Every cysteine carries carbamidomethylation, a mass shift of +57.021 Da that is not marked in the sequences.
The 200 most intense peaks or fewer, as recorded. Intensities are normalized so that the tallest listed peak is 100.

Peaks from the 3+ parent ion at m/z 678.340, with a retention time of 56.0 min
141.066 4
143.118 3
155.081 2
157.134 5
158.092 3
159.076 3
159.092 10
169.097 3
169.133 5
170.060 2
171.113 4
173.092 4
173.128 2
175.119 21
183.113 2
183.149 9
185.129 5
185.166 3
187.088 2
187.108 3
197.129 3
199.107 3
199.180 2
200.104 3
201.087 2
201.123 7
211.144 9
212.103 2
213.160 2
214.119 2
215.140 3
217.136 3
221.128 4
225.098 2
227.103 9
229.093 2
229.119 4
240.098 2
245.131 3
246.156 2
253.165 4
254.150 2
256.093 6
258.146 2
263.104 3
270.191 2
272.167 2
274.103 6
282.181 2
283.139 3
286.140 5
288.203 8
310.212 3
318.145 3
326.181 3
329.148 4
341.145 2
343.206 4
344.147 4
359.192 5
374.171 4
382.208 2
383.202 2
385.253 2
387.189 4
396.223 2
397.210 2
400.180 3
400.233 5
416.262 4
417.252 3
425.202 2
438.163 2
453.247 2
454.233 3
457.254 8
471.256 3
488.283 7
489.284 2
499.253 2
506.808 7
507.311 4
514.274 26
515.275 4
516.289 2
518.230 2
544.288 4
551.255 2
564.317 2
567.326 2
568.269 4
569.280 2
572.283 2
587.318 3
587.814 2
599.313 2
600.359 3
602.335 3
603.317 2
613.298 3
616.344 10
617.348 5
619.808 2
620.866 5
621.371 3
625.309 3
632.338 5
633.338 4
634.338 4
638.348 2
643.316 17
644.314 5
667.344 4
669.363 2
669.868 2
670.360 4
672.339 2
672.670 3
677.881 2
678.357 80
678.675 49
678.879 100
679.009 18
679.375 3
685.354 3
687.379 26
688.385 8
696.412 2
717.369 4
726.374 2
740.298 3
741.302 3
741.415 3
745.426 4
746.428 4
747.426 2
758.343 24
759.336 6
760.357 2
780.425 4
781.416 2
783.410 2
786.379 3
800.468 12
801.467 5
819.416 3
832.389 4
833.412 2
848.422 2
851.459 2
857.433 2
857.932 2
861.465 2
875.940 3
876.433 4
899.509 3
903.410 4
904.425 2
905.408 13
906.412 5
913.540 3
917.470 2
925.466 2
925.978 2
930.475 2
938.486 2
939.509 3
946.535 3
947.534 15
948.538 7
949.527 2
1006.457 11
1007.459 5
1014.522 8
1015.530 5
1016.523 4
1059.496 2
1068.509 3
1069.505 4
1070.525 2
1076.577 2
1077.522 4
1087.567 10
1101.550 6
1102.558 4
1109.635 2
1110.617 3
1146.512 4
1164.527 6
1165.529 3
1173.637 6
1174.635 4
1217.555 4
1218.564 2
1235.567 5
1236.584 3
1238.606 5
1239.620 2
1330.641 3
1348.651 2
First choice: DGIGGVSVLASATFDEGGGPAR
Match probability: 90%
PTMs: none
Chemical formula: C86H137N25O32
Calculated mass: 2031.9861 Da
Explained intensity: 22%
Bonds covered: 16 of 21
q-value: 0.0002
Protein match: Phosphoribosylformylglycinamidine synthase subunit PurL (purL, Q0RB35)
Organism: Frankia alni
Precursor neutral mass: 2031.998 Da
Peak annotations:
175.119  y1
246.156  y2
343.206  y3
400.233  y4
457.254  y5
514.274  y6
643.316  y7
758.343  y8
905.408  y9
1006.457  y10
1164.527  y12
1235.567  y13
1348.651  y14
286.140  b3
400.180  b5
499.253  b6
685.354  b8
158.092  y1-NH3
326.181  y3-NH3
383.202  y4-NH3
625.309  y7-H2O
1059.496  y11-H2O
1146.512  y12-H2O
1217.555  y13-H2O
1330.641  y14-H2O
568.269  b7-H2O
667.344  b8-H2O
780.425  b9-H2O
851.459  b10-H2O
938.486  b11-H2O
258.146  a3
471.256  a6
672.339  p-H2O+++
212.103  int(GGP)
214.119  int(GGV)
283.139  int(GGPA)
515.275  y6 isotope
644.314  y7 isotope
672.670  p-H2O+++ isotope
906.412  y9 isotope
1007.459  y10 isotope
1165.529  y12 isotope
1218.564  y13-H2O isotope

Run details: organism=Frankia alni ACN14a. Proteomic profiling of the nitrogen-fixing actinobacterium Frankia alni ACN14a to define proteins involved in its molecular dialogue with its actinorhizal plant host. Proteins were proteolysed with trypsin. Mass spectrometer used: Q Exactive.